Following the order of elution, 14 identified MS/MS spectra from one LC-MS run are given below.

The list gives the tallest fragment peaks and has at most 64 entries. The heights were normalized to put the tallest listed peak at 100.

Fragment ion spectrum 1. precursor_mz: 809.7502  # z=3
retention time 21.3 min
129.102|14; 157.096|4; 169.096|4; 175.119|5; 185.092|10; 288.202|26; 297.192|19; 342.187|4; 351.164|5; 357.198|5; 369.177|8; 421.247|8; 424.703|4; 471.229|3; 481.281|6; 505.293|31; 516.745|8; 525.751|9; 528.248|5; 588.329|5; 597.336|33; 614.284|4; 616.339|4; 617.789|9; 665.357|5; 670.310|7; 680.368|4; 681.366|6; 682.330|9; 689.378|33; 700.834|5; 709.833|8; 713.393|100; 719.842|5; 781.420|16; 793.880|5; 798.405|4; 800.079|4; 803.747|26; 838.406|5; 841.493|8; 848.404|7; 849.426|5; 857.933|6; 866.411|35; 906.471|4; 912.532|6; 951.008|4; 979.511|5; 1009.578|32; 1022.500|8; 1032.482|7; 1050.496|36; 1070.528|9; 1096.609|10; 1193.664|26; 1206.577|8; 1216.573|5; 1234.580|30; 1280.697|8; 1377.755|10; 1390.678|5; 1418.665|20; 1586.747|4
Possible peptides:
- AGGREGPGPSPSPSPSPAKPAGAELR	99%
Ions assigned: 157.096: internal-PS-CO, 169.096: internal-PA, 175.119: y1, 185.092: internal-PS, 288.202: y2, 297.192: internal-PAK, 342.187: b4, 357.198: y7++, 369.177: internal-PSPS, 421.247: y8++, 424.703: b10-H2O++, 471.229: b5, 505.293: y10++, 516.745: b12-H2O++, 525.751: b12++, 528.248: b6, 588.329: y12-H2O++, 597.336: y12++, 616.339: y6, 617.789: b14++, 680.368: y14-H2O++, 682.330: b8, 689.378: y14++, 700.834: b16-H2O++, 709.833: b16++, 713.393: y7, 781.420: y16++, 793.880: b18++, 803.747: parent-H2O+++, 841.493: y8, 848.404: b10-H2O, 849.426: b19-NH3++, 857.933: b19++, 866.411: b10, 912.532: y9, 1009.578: y10, 1022.500: a12, 1032.482: b12-H2O, 1050.496: b12, 1070.528: b24++, 1096.609: y11, 1193.664: y12, 1216.573: b14-H2O, 1234.580: b14, 1280.697: y13, 1377.755: y14, 1390.678: a16, 1418.665: b16, 1586.747: b18

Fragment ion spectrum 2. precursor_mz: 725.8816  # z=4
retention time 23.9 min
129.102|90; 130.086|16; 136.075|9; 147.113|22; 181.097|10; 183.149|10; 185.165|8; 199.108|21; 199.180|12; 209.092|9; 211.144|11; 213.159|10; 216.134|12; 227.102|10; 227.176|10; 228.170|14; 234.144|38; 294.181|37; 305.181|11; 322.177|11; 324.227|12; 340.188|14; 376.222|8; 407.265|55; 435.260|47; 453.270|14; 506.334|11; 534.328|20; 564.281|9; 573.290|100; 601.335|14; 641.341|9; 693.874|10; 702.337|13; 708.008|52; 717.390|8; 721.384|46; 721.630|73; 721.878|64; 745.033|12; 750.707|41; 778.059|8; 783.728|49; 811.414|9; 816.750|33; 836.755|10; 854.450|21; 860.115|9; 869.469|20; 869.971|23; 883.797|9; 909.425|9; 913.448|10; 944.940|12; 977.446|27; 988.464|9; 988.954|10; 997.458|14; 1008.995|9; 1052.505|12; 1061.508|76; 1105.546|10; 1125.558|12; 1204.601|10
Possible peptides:
- EPLLVVKPTHSRPEGDC[Carbamidomethyl]REVPQAASK	90%
Ions assigned: 129.102: y1-H2O, 130.086: y1-NH3, 147.113: y1, 183.149: internal-PL-CO, 185.165: internal-LV-CO, 199.108: a2, 199.180: internal-LL-CO, 209.092: b2-H2O, 211.144: internal-PL, 213.159: internal-LV, 216.134: y2-H2O, 227.102: b2, 227.176: internal-LL, 228.170: internal-VK, 234.144: y2, 305.181: y3, 322.177: b3-H2O, 324.227: internal-PLL, 340.188: b3, 376.222: y4, 435.260: b4-H2O, 453.270: b4, 534.328: b5-H2O, 564.281: y10-H2O++, 573.290: y10++, 601.335: y6, 708.008: y19+++, 721.384: parent-H2O++++, 721.630: parent-NH3++++, 721.878: parent-NH3++++ 13C, 750.707: y20+++, 783.728: y21+++, 816.750: y22+++, 854.450: y23+++, 869.469: b16-H2O++, 869.971: b16-H2O++ 13C, 1052.505: y19-H2O++, 1061.508: y19++, 1125.558: y20++

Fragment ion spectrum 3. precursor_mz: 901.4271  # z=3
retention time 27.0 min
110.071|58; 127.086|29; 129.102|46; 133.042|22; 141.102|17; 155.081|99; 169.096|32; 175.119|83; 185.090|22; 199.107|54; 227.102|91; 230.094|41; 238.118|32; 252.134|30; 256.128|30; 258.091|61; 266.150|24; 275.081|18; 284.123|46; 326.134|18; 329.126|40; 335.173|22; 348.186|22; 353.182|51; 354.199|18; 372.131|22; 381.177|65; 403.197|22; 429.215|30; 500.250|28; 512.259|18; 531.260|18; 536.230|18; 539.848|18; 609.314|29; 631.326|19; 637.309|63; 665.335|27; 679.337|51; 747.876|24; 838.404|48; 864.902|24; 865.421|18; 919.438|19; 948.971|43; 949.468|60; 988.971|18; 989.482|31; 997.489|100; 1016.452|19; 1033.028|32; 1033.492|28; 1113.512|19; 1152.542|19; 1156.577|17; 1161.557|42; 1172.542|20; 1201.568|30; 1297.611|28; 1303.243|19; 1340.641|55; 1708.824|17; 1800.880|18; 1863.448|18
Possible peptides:
- PGPEPC[Carbamidomethyl]APPAYAHPAPASLREC[Carbamidomethyl]GSGR	90%
Ions assigned: 110.071: immonium H, 127.086: a2, 133.042: immonium C(cam), 155.081: b2, 175.119: y1, 238.118: internal-PAS-H2O, 252.134: b3, 256.128: internal-PAS, 266.150: internal-APP, 284.123: internal-GPE, 329.126: internal-PC[Carbamidomethyl]A, 353.182: a4, 381.177: b4, 403.197: internal-PAYA, 429.215: internal-PPAY, 500.250: internal-PPAYA, 536.230: y5, 637.309: internal-PPAYAH, 679.337: y13++, 747.876: y14++, 864.902: y16++, 948.971: y18++, 949.468: y18++ 13C, 988.971: y19-NH3++, 997.489: y19++, 1152.542: y22-H2O++, 1161.557: y22++, 1172.542: y11-NH3, 1340.641: y13-NH3

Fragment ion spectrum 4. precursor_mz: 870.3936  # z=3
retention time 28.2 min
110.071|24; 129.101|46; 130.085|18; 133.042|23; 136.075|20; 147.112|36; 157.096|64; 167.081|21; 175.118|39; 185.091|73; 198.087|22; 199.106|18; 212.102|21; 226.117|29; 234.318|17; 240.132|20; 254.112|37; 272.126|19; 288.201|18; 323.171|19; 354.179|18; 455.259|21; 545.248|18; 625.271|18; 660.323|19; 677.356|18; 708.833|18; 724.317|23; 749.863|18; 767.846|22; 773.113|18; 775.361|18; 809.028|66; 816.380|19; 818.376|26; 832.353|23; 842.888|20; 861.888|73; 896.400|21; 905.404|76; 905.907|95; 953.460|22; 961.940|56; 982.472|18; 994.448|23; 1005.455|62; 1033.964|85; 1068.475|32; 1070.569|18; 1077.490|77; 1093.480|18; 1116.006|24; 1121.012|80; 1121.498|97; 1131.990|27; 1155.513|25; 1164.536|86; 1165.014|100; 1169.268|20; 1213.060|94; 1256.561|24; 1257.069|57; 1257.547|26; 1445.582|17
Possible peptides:
- PSPSSSGSLSSTSSWYSSSSSRSASR	99%
Ions assigned: 136.075: immonium Y, 157.096: a2, 167.081: b2-H2O, 175.118: y1, 185.091: b2, 254.112: internal-SPS-H2O, 272.126: internal-SPS, 323.171: y6-H2O++, 767.846: y14++, 809.028: y24+++, 818.376: y15++, 861.888: y16++, 896.400: y17-H2O++, 905.404: y17++, 905.907: y17++ 13C, 961.940: y18++, 994.448: y10-NH3, 1005.455: y19++, 1033.964: y20++, 1068.475: y21-H2O++, 1077.490: y21++, 1121.012: y22++, 1155.513: y23-H2O++, 1164.536: y23++, 1213.060: y24++, 1256.561: y25++, 1257.069: y25++ 13C

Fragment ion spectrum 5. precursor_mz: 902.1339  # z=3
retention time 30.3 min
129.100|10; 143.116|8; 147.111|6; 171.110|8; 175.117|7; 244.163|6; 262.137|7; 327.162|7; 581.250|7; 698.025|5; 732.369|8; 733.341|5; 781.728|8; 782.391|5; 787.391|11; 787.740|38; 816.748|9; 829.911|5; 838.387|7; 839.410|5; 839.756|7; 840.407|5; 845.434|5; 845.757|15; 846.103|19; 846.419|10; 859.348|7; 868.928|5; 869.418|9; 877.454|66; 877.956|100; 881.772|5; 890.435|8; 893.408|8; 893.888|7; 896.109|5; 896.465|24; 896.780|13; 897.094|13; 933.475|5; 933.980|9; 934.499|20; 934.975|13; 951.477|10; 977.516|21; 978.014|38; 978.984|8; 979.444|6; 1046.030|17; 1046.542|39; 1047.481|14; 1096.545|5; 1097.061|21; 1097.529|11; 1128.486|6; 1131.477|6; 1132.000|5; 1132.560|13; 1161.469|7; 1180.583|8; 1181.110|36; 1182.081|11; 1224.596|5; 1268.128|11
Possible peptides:
- AVSSPATHSLPPSNPC[Carbamidomethyl]RLTPTLSSAR	90%
Ions assigned: 143.116: a2, 171.110: b2, 175.117: y1, 327.162: b4-H2O, 733.341: b8-H2O, 838.387: b9, 868.928: y16-NH3++, 877.454: y16++, 877.956: y16++ 13C, 896.109: parent-H2O+++, 896.465: parent-NH3+++, 933.475: b10-H2O, 933.980: y17++, 951.477: b10, 977.516: y18++, 978.014: y18++ 13C, 978.984: b19-NH3++, 1046.030: y19++, 1096.545: y20++, 1180.583: y22++

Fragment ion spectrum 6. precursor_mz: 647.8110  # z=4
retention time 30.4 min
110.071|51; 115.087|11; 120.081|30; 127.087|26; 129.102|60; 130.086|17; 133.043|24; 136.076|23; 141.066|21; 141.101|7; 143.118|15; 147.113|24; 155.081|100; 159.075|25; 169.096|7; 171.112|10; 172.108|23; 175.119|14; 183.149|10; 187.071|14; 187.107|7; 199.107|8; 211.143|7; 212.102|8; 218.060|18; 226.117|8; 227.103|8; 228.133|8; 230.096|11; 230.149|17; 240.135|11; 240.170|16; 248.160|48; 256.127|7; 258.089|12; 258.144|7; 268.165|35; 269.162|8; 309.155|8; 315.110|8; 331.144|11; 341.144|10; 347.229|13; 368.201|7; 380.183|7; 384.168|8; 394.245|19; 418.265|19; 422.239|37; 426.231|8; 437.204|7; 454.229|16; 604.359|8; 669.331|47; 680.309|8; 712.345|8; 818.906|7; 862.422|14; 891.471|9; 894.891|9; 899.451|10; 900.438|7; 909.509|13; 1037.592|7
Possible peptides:
- GEPGLPGPC[Carbamidomethyl]SC[Carbamidomethyl]GSGHTKSAFSVAVTK	90%
Ions assigned: 110.071: immonium H, 120.081: immonium F, 129.102: y1-H2O, 130.086: y1-NH3, 133.043: immonium C(cam), 147.113: y1, 159.075: a2, 187.071: b2, 230.149: y2-H2O, 240.135: internal-SVA-H2O, 248.160: y2, 256.127: a3, 258.144: internal-SVA, 268.165: internal-PGL, 315.110: internal-GPC[Carbamidomethyl], 341.144: b4, 347.229: y3, 418.265: y4, 422.239: internal-PGLPG, 426.231: a5, 454.229: b5, 604.359: y6, 712.345: y21+++, 818.906: y16++, 862.422: y17++, 909.509: y9, 1037.592: y10

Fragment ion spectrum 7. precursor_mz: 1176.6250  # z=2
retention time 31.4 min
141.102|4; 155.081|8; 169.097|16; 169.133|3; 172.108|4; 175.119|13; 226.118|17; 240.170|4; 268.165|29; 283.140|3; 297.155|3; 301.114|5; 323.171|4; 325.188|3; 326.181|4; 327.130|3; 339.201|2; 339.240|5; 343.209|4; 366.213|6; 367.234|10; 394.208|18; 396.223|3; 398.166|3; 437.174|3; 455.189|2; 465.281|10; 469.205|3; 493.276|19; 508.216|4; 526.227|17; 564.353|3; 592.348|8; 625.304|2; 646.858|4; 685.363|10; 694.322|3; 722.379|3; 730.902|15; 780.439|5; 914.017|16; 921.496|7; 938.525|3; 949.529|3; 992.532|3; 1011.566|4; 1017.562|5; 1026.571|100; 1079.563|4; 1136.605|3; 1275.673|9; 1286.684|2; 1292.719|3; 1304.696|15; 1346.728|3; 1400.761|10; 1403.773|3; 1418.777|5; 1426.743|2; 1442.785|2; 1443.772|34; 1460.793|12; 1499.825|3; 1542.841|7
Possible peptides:
- GAGDPGAPAVVPAPVSAPRPASSPAR	90%
Ions assigned: 141.102: internal-AP-CO, 155.081: internal-PG, 169.097: internal-AP, 175.119: y1, 226.118: internal-PGA, 268.165: internal-PAV, 297.155: internal-GAPA, 301.114: b4, 323.171: internal-PGAP, 326.181: y3-NH3, 327.130: internal-GDPG, 339.201: internal-APAV, 343.209: y3, 367.234: internal-PAVV, 394.208: internal-PGAPA, 398.166: b5, 437.174: b6-H2O, 455.189: b6, 493.276: internal-PGAPAV, 508.216: b7-H2O, 526.227: b7, 646.858: y13++, 685.363: y7, 694.322: b9, 730.902: y15++, 780.439: y16++, 914.017: y19++, 921.496: y9-NH3, 938.525: y9, 949.529: y20++, 992.532: y10-NH3, 1017.562: y22-H2O++, 1026.571: y22++, 1079.563: y11-NH3, 1275.673: y13-NH3, 1292.719: y13, 1346.728: y14-NH3, 1442.785: y15-H2O, 1443.772: y15-NH3, 1460.793: y15, 1542.841: y16-NH3

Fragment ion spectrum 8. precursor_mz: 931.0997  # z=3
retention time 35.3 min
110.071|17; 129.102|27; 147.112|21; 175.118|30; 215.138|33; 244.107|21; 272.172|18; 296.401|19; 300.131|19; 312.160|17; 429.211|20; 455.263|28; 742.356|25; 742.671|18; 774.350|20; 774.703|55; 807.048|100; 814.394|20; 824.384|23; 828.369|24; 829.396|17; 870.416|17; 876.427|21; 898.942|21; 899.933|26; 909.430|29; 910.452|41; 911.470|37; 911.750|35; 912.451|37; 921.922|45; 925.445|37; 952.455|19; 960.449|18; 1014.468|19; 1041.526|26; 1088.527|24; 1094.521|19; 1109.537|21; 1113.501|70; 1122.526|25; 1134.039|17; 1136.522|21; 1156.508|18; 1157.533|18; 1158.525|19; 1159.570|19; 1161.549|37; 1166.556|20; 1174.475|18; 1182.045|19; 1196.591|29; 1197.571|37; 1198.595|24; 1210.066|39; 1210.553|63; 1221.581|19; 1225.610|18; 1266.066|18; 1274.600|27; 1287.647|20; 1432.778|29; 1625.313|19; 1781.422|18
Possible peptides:
- GWEPPPGLDC[Carbamidomethyl]AISEGHKSEGTMPPNK	90%
Ions assigned: 110.071: immonium H, 129.102: y1-H2O, 147.112: y1, 244.107: b2, 455.263: y4, 807.048: y23+++, 921.922: y17++, 960.449: y9, 1088.527: y10, 1161.549: y22++, 1210.066: y23++, 1225.610: y11, 1266.066: b24++, 1274.600: y24++

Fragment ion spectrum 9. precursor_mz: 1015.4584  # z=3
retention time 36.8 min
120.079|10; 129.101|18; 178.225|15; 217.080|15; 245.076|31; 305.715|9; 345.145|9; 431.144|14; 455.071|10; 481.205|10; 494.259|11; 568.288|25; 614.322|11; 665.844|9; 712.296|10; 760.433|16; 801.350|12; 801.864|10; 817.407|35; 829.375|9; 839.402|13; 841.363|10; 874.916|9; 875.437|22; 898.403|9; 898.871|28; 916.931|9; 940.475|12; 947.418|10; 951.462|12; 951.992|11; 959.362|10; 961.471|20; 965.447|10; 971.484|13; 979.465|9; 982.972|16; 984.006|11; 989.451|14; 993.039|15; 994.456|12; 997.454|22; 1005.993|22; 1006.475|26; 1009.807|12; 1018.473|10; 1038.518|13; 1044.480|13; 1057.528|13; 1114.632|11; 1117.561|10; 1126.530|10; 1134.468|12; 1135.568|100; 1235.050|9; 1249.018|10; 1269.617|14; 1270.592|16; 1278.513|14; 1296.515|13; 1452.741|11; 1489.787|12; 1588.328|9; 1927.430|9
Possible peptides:
- DEADFSEHTTYKQEDLPYDGDLSQIK	90%
Ions assigned: 120.079: immonium F, 129.101: y1-H2O, 217.080: a2, 245.076: b2, 431.144: b4, 568.288: y10++, 760.433: y7, 841.363: b14++, 875.437: y8, 898.871: b15++, 1009.807: parent-NH3+++, 1038.518: y9, 1057.528: y18++, 1117.561: y10-H2O, 1134.468: b19-NH3++, 1135.568: y10, 1278.513: b11-H2O, 1296.515: b11

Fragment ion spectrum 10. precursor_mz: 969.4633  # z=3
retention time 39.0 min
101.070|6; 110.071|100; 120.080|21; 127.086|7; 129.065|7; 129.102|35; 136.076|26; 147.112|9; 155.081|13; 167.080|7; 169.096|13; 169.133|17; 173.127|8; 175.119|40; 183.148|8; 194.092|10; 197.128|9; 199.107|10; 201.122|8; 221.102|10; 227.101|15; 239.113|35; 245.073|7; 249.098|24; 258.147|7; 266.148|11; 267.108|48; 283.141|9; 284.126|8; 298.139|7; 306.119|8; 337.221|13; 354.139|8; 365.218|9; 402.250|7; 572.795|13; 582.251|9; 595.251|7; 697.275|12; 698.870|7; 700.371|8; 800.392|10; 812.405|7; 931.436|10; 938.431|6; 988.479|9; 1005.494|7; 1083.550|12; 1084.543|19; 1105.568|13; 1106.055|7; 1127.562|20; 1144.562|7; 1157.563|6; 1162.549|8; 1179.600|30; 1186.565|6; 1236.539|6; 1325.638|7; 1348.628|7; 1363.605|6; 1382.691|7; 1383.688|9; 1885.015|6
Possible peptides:
- HESLDDLQASTYFGPTPVMGTQEARR	90%
Ions assigned: 101.070: immonium Q, 110.071: immonium H, 120.080: immonium F, 127.086: internal-GP-CO, 136.076: immonium Y, 155.081: internal-GP, 169.133: internal-PV-CO, 173.127: internal-SL-CO, 175.119: y1, 197.128: internal-PV, 199.107: internal-PT, 201.122: internal-SL, 239.113: a2, 249.098: b2-H2O, 267.108: b2, 354.139: b3, 402.250: y3, 572.795: y10++, 582.251: b5, 697.275: b6, 700.371: y13++, 800.392: y7-NH3, 931.436: y8-NH3, 938.431: b8, 1105.568: y20++, 1127.562: y10-NH3, 1325.638: y12-NH3, 1382.691: y13-NH3, 1383.688: y13-NH3 13C

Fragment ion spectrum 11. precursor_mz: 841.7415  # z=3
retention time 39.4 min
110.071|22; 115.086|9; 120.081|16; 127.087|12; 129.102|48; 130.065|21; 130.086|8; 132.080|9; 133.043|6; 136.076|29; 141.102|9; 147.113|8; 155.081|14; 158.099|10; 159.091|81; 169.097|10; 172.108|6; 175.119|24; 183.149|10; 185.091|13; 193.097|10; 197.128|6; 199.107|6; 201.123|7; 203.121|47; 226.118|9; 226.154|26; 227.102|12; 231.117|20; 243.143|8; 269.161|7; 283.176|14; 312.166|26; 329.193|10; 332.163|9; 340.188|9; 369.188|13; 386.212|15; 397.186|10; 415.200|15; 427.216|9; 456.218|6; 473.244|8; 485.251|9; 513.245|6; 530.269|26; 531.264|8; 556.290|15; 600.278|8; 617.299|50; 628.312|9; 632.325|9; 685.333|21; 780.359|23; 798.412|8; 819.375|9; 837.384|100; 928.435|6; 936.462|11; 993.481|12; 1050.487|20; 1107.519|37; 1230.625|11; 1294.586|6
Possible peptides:
- MVTTLGPKMAAEWGGGVGYSGSGPGR	99%
Ions assigned: 127.087: internal-GP-CO, 136.076: immonium Y, 155.081: internal-GP, 159.091: immonium W, 175.119: y1, 201.123: internal-VT, 203.121: a2, 226.154: internal-PK, 231.117: b2, 283.176: internal-GPK, 312.166: y3-NH3, 329.193: y3, 332.163: b3, 369.188: y4-NH3, 386.212: y4, 415.200: b4-H2O, 456.218: y5-NH3, 473.244: y5, 513.245: y6-NH3, 530.269: y6, 600.278: y7-NH3, 617.299: y7, 628.312: internal-PKMAAE, 780.359: y8, 819.375: y9-H2O, 837.384: y9, 936.462: y10, 993.481: y11, 1050.487: y12, 1107.519: y13, 1230.625: b12

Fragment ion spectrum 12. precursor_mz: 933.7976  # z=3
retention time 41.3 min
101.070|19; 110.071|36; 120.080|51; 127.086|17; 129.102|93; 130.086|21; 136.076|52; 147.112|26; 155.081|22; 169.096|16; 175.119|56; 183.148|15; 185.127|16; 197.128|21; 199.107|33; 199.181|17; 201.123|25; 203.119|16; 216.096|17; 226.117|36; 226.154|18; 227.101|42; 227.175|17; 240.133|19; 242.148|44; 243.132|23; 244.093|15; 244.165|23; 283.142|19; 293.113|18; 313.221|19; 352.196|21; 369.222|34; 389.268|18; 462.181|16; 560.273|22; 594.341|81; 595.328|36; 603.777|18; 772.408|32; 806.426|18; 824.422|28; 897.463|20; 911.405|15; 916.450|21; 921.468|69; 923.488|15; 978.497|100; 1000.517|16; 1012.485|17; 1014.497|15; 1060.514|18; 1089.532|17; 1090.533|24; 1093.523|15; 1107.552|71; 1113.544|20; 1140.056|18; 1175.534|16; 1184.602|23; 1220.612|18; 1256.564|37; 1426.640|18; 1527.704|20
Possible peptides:
- ESSAKSGQFSQSLELLEGPTEPQPPR	90%
Ions assigned: 101.070: immonium Q, 120.080: immonium F, 175.119: y1, 352.196: y3-NH3, 369.222: y3, 594.341: y5, 603.777: b12-H2O++, 806.426: y7-H2O, 824.422: y7, 921.468: y8, 978.497: y9, 1089.532: y10-H2O, 1090.533: y10-NH3, 1107.552: y10, 1140.056: y21-H2O++, 1220.612: y11

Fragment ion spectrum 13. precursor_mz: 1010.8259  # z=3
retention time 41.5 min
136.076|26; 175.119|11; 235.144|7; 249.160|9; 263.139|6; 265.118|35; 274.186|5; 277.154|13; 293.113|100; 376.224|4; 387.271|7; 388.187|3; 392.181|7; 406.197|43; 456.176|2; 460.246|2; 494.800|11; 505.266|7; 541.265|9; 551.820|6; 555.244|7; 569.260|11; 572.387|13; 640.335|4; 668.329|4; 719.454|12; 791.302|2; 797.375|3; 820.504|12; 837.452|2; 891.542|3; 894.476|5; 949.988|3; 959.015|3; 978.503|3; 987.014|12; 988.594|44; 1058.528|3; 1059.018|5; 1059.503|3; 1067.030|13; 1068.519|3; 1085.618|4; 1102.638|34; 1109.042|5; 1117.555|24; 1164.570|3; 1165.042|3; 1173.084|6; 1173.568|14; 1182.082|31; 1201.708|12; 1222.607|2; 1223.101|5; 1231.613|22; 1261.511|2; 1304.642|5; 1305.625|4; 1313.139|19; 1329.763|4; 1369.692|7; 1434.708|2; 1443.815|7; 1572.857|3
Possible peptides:
- YEIYVETC[Carbamidomethyl]GQNTENQVNPATFGKLVR	99%
Ions assigned: 136.076: immonium Y, 175.119: y1, 235.144: internal-YV-CO, 249.160: internal-IY-CO, 263.139: internal-YV, 265.118: a2, 274.186: y2, 277.154: internal-IY, 293.113: b2, 376.224: internal-IYV, 387.271: y3, 388.187: b3-H2O, 392.181: internal-YVE, 406.197: b3, 494.800: y9++, 505.266: internal-EIYV, 541.265: a4, 551.820: y10++, 569.260: b4, 572.387: y5, 640.335: a5, 668.329: b5, 719.454: y6, 797.375: b6, 820.504: y7, 837.452: y15++, 891.542: y8, 894.476: y16++, 949.988: y17-NH3++, 978.503: y18-NH3++, 987.014: y18++, 988.594: y9, 1067.030: y19++, 1085.618: y10-NH3, 1102.638: y10, 1109.042: y20-NH3++, 1117.555: y20++, 1173.568: y21-NH3++, 1182.082: y21++, 1201.708: y11, 1222.607: y22-H2O++, 1223.101: y22-NH3++, 1231.613: y22++, 1313.139: y23++, 1329.763: y12, 1369.692: y24++, 1443.815: y13, 1572.857: y14

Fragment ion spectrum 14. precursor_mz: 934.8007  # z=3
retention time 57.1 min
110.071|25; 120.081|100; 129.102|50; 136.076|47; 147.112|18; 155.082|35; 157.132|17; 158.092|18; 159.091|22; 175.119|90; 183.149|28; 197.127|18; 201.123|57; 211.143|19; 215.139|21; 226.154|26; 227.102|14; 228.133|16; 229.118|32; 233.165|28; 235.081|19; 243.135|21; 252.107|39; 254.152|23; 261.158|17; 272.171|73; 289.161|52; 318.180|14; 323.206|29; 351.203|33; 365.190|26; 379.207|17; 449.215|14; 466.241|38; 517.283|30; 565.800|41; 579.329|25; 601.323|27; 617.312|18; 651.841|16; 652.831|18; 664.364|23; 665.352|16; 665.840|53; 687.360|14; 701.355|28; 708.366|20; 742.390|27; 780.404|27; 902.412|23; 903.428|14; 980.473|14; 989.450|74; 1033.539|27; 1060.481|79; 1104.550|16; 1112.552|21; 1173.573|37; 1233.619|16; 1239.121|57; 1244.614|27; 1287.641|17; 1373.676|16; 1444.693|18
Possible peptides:
- VEPPGVPRSPVQDAEALASC[Carbamidomethyl]YLSGFR	99%
Ions assigned: 120.081: immonium F, 136.076: immonium Y, 155.082: internal-PG, 158.092: y1-NH3, 175.119: y1, 197.127: internal-VP, 201.123: a2, 227.102: internal-EP, 228.133: internal-VQ, 229.118: b2, 254.152: internal-PGV, 351.203: internal-PPGV, 379.207: y3, 449.215: y4-NH3, 466.241: y4, 579.329: y5, 742.390: y6, 902.412: y7, 989.450: y8, 1060.481: y9, 1112.552: b21++, 1173.573: y10, 1239.121: y23++, 1244.614: y11, 1287.641: y24++, 1444.693: y13

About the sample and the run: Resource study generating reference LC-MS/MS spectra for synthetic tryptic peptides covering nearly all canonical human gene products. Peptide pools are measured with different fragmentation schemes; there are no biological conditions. Recorded for this sample: run type: standard. The technique used to fragment the peptides was HCD. The peptides are synthetic standards.